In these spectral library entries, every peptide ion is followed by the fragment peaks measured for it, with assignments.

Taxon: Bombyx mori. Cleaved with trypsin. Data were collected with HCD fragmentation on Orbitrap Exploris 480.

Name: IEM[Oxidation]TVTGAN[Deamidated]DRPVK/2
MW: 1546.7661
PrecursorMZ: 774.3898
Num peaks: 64
175.119 9
215.139 12 a2
221.096 4 internal M[Oxidation]T-CO
231.080 7 internal M[Oxidation]T-H2O
243.134 20 b2
249.091 10 internal M[Oxidation]T
259.076 3 internal EM[Oxidation]-H2O
277.086 7 internal EM[Oxidation]
326.171 3 b3-CH4SO
330.148 3 internal M[Oxidation]TV-H2O
342.111 3
343.236 5 y3
348.160 4 internal M[Oxidation]TV
360.123 8 internal EM[Oxidation]T-H2O
378.132 4 internal EM[Oxidation]T
390.170 13 b3
409.214 3
413.189 3
431.198 3
459.190 5
473.207 16 b4-H2O
477.200 3 internal EM[Oxidation]TV
486.268 3
491.218 10 b4
499.337 14 y4
544.284 4
562.294 5 a5
572.276 9 b5-H2O
590.289 3 b5
614.364 39 y5
616.266 3
621.330 7 y12-CH4SO^2
644.325 4 y12-H2O^2
653.330 11 y12^2
676.846 3
685.851 4 y13-CH4SO^2
687.382 4
700.357 3
708.384 4
708.860 8
711.375 4 y6-H2O
712.368 3 y6-NH3
717.385 42
717.852 8 y13^2
729.390 25 y6
742.393 15 precursor-CH4SO^2
756.405 8
757.393 3
765.388 4 precursor-H2O^2
766.384 6
800.430 9 y7
830.403 6
857.450 43 y8
862.417 3
940.489 6 y9-H2O
941.481 5
958.498 100 y9
1057.567 24 y10
1140.610 3 y11-H2O
1141.573 4
1149.603 6
1158.614 26 y11
1241.652 8 y12-CH4SO
1305.649 6 y12
Match confidence: very strong, 99%

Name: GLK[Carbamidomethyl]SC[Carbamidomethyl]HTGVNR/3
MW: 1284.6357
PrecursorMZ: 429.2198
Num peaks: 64
136.076 3
141.102 11
143.118 29 a2
144.065 2
147.113 5
149.045 17
155.118 2
157.061 3
158.092 2 y1-NH3
167.056 11
169.098 10
171.114 3 b2
175.119 10 y1
186.124 8
191.085 10
203.067 4
204.135 3
219.081 2
225.045 5
226.119 6
232.141 6
272.135 3 y2-NH3
283.140 3
289.163 2 y2
300.015 3
324.989 3
333.178 7 y6-H2O^2
334.169 6
341.019 37
342.181 5 y6^2
342.997 2
345.833 4
348.169 2
356.683 12
359.029 100
366.515 3
366.851 3
370.681 2 b6^2
388.226 4 y3
398.201 3
404.544 2
408.210 5
410.884 3
413.197 3 y7-H2O^2
414.248 4
422.206 3 y7^2
423.217 5 precursor-H2O^3
445.253 21 y4
456.711 9 y8-H2O^2
457.762 2
465.714 7 y8^2
506.286 3
527.255 3
529.285 2
535.764 2
546.301 22 y5
549.274 5 y9-H2O^2
558.273 9 y9^2
622.259 9
623.243 3
683.362 5 y6
827.474 2
843.394 3 y7
930.421 3 y8
Match confidence: strong, 90%